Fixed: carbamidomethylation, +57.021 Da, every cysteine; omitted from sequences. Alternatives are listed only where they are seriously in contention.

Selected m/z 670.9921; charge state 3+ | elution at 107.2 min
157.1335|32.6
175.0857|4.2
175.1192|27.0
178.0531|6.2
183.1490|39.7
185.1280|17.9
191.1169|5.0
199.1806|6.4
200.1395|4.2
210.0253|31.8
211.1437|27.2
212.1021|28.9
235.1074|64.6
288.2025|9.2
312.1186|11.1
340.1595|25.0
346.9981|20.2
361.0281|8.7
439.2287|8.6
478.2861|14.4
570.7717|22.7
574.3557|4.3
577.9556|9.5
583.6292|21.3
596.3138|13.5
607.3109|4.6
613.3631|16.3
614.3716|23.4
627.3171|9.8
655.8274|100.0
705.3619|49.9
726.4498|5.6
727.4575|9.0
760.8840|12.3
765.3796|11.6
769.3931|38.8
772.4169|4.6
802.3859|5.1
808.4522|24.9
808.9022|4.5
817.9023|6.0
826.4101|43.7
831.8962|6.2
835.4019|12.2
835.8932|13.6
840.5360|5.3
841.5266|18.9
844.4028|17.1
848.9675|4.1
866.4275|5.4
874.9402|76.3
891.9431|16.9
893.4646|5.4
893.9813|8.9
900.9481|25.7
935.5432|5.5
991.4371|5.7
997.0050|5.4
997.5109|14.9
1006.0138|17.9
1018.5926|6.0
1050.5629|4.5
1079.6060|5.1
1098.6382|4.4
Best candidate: DFPNQVGIAYSPEDFRR
Assignment confidence: very strong
Chemical formula: C90H131N25O28 | Monoisotopic mass: 2009.9595 Da | Explained intensity: 55% | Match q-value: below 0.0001 | Source protein: Probable dipeptidase (PA2393, Q9I187) | Protein's organism: Pseudomonas aeruginosa | Measured neutral mass: 2009.954 Da | Residues whose order the peaks leave open: D1-F2, A9-D14, F15-R16
Peak labels: int(IA-CO) 157.1335; y1 175.1192; int(IA) 185.1280; int(PN) 212.1021; a2 235.1074; int(PNQ) 340.1595; int(PNQV) 439.2287; y3 478.2861; y9++ 570.7717; y15+++ 583.6292; y10++ 627.3171; y11++ 655.8274; y12++ 705.3619; y13-NH3++ 760.8840; y13++ 769.3931; y6-NH3 802.3859; y14-NH3++ 817.9023; y14++ 826.4101; y15-NH3++ 866.4275; y15++ 874.9402

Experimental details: The specimen is from Pseudomonas aeruginosa PAO1. Proteolytic enzyme: trypsin. Acquisition instrument: Q Exactive.